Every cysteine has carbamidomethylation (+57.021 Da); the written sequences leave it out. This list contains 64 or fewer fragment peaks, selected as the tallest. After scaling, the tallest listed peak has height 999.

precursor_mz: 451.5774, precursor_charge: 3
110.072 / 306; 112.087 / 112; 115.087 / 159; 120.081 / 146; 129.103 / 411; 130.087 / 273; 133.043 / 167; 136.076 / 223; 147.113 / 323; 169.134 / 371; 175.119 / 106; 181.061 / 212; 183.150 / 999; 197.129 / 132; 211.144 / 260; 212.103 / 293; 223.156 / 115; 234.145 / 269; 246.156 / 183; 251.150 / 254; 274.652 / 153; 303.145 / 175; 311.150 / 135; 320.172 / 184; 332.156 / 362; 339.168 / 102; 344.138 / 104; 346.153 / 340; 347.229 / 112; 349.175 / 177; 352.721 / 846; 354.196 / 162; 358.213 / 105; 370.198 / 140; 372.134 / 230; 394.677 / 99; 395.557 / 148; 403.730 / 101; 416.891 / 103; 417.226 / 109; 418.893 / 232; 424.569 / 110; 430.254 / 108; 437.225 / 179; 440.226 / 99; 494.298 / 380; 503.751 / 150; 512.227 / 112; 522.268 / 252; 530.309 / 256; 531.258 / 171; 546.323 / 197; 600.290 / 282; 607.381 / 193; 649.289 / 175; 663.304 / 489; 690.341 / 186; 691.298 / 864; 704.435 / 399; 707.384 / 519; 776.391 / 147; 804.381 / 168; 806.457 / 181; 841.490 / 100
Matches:
- NM[+15.9949]HLHPLFLSK, probability 99%
Chemical formula: C62H97N17O15S; Protein match: 5'-3' exoribonuclease 1 (XRN1, P22147); Residues: 990-1000; Organism: Saccharomyces cerevisiae; Stretches of unproven order: N1-M2, H3-L4
Assignments:
147.11	y_1
234.15	y_2
347.23	y_3
494.30	y_4
607.38	y_5
704.44	y_6
352.72	y_6^2+
841.49	y_7
546.32	y_9^2+
512.23	b_4
649.29	b_5
503.75	b_8^2+
129.10	y_1-18
130.09	y_1-17
358.21	internal PLF
110.07	imm H
120.08	imm F

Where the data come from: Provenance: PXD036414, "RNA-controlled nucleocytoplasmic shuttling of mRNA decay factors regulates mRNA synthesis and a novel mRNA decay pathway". Sample organism: Saccharomyces cerevisiae. Sample details: treatment: anti-FLAG pull-down (bait Xrn1-FLAG); extract: SDS-PAGE in-gel tryptic digest. Protein digestion was performed with trypsin. The instrument in this experiment was Q Exactive; ions were fragmented by HCD.